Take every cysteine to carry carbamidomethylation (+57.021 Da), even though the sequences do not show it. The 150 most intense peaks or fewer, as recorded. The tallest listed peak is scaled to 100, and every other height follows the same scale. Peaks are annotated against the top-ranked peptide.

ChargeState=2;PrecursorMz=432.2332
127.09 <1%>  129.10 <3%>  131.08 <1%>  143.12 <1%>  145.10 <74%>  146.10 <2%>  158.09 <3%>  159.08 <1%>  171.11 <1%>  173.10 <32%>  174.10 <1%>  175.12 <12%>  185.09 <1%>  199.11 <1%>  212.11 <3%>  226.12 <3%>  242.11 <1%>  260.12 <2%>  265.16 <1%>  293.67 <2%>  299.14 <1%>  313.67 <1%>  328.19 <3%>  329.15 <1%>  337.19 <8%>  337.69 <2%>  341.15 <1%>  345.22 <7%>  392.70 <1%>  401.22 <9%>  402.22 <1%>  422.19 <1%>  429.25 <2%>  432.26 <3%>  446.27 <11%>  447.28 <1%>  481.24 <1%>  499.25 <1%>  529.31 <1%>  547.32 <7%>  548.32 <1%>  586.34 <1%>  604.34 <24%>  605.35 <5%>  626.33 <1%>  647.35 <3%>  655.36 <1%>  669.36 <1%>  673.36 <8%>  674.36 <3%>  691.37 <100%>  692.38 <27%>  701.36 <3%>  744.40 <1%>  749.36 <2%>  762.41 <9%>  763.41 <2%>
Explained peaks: 131.08 (internal-AS-CO); 143.12 (internal-GL-CO); 145.10 (a2); 146.10 (a2 isotope); 158.09 (y1-NH3); 159.08 (internal-AS); 171.11 (internal-GL); 175.12 (y1); 242.11 (b3-H2O); 260.12 (b3); 265.16 (y5-H2O++); 293.67 (y6-H2O++); 299.14 (b4-H2O); 337.19 (y7-H2O++); 337.69 (y7-H2O++ isotope); 345.22 (y3); 429.25 (y4-NH3); 446.27 (y4); 447.28 (y4 isotope); 529.31 (y5-H2O); 547.32 (y5); 586.34 (y6-H2O); 604.34 (y6); 605.35 (y6 isotope); 673.36 (y7-H2O); 691.37 (y7); 692.38 (y7 isotope); 744.40 (y8-H2O); 762.41 (y8); 763.41 (y8 isotope)
Match: TASGTTGLR
Estimated probability: 99%
Other possibilities: none close
PTMs: none
Calculated monoisotopic mass: 862.4508 Da
Error: +1.2 ppm
Intensity explained: 79%
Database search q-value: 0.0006
Precursor neutral mass: 862.452 Da
Specificity: one end was not made by the enzyme
Order not fixed by the main ion series: G7-L8

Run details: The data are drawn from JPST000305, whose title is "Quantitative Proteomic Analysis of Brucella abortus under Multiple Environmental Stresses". Taxon: Brucella abortus. Recorded for this sample: strain: 104-M; material: cells. Digested with trypsin. Spectra were acquired on Q Exactive.